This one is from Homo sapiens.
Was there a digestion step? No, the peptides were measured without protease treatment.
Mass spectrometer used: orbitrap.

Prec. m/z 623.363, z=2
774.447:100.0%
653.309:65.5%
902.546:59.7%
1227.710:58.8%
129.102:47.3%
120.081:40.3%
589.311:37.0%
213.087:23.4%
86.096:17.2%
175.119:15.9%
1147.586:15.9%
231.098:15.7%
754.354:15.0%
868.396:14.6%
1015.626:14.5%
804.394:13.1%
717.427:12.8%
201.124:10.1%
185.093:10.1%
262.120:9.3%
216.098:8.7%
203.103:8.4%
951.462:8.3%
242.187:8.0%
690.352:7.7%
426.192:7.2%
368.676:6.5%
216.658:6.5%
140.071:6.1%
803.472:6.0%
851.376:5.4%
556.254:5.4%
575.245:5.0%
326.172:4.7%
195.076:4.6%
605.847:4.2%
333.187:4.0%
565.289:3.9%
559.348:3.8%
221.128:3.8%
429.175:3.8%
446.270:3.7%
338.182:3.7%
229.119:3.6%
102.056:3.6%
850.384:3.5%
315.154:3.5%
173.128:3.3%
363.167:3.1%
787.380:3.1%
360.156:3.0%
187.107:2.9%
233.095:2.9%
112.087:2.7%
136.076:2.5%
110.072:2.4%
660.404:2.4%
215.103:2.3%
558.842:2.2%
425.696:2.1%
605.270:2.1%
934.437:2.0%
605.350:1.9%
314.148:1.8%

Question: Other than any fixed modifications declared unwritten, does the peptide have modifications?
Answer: No modifications to list.

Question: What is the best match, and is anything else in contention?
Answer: ETLKGGTILGTR
How sure: 99%

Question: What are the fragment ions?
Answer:
175.12,y(1)
333.19,y(3)
446.27,y(4)
660.40,y(6)
717.43,y(7)
774.45,y(8)
902.55,y(9)
1015.63,y(10)
558.84,y(11)²⁺
231.10,b(2)
213.09,b(2)-H2O
326.17,b(3)-H2O
102.06,a(1)
203.10,a(2)
216.10,internal GGT
86.10,immonium L/I
112.09,immonium R-NH3

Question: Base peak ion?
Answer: m/z 774.447 is y(8): the last 8 residues (GGTILGTR), charge 1+.

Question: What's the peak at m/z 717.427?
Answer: The ion observed at m/z 717.427 is y(7). It represents the last 7 residues (GTILGTR), charge 1+.